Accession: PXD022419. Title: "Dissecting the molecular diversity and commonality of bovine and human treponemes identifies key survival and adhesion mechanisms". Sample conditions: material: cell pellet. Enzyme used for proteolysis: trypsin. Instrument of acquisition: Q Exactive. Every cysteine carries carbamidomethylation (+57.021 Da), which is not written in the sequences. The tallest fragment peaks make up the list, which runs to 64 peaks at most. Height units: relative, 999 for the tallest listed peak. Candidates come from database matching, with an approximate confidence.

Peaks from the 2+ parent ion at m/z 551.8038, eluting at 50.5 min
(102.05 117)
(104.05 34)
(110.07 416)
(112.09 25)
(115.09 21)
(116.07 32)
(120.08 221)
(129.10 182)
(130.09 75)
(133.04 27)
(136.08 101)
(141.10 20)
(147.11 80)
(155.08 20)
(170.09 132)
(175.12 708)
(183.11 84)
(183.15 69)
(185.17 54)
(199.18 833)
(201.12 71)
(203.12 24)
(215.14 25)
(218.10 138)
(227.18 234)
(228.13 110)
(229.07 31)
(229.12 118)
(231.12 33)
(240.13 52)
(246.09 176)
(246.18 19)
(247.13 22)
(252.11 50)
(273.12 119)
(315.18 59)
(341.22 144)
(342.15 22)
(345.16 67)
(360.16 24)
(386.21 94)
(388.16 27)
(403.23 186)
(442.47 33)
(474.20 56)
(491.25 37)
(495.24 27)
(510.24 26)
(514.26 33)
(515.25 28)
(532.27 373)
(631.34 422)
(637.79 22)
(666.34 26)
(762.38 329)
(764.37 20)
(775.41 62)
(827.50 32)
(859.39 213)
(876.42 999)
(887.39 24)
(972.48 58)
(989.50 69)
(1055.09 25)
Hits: {"LLNMVEIDR": 0.99}
Modified residues: none | Elemental formula: C47H83N13O15S | Matched intensity: 73% | Cleavages seen: 7 of 8 | From protein: Single-stranded-DNA-specific exonuclease RecJ (recJ, A0A0B7GSF0) | Precursor neutral mass: 1101.593 Da | Stretches of unproven order: I7-D8
Assignments: 876.42 y7, 199.18 a2, 175.12 y1, 631.34 y5, 532.27 y4, 762.38 y6, 227.18 b2, 859.39 y7-NH3, 403.23 y3, 246.09 internal-NM, 341.22 b3, 218.10 internal-NM-CO, 273.12 y2-NH3, 229.12 internal-VE, 102.05 E immonium, 228.13 internal-LN, 386.21 y3-NH3, 201.12 internal-VE-CO, 989.50 y8, 345.16 internal-NMV, 972.48 y8-NH3, 474.20 internal-NMVE, 104.05 M immonium, 231.12 internal-MV, 514.26 y4-H2O, 515.25 y4-NH3, 112.09 R-NH3 immonium, 360.16 internal-MVE, 203.12 internal-MV-CO, 342.15 internal-MVE-H2O